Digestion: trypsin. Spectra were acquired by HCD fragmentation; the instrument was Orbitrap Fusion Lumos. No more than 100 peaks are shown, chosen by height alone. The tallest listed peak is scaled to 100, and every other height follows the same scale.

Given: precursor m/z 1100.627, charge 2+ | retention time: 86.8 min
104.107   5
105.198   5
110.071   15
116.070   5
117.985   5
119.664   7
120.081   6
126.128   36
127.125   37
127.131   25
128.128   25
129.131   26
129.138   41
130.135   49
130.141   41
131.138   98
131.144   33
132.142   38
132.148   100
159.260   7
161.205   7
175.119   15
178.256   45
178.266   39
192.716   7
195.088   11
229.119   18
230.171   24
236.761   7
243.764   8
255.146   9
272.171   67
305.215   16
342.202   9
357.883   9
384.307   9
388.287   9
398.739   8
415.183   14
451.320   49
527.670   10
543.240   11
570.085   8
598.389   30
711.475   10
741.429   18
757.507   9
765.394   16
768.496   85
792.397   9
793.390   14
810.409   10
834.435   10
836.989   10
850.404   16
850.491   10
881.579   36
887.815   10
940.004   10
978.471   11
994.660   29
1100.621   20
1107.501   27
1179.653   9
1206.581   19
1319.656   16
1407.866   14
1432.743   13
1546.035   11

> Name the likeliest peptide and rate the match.
VEADLAGHGQEVLIGLFK[+304.2071]
Estimated confidence: 90%

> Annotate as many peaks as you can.
451.320: y1
598.389: y2
711.475: y3
768.496: y4
881.579: y5
994.660: y6
1407.866: y10
836.989: y13²⁺
229.119: b2
415.183: b4
793.390: b8
850.404: b9
978.471: b10
1107.501: b11
1206.581: b12
1319.656: b13
1432.743: b14
765.394: a8
1100.621: prec²⁺
195.088: internal GH
342.202: internal EVL
110.071: imm(H)
120.081: imm(F)
305.215: whole tag
126.128: reporter ion
127.125: reporter ion
127.131: reporter ion
128.128: reporter ion
129.131: reporter ion
129.138: reporter ion
130.135: reporter ion
130.141: reporter ion
131.138: reporter ion
131.144: reporter ion
132.142: reporter ion
132.148: reporter ion

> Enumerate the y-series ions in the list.
y1, y2, y3, y4, y5, y6, y10 and y13.

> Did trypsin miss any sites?
None present.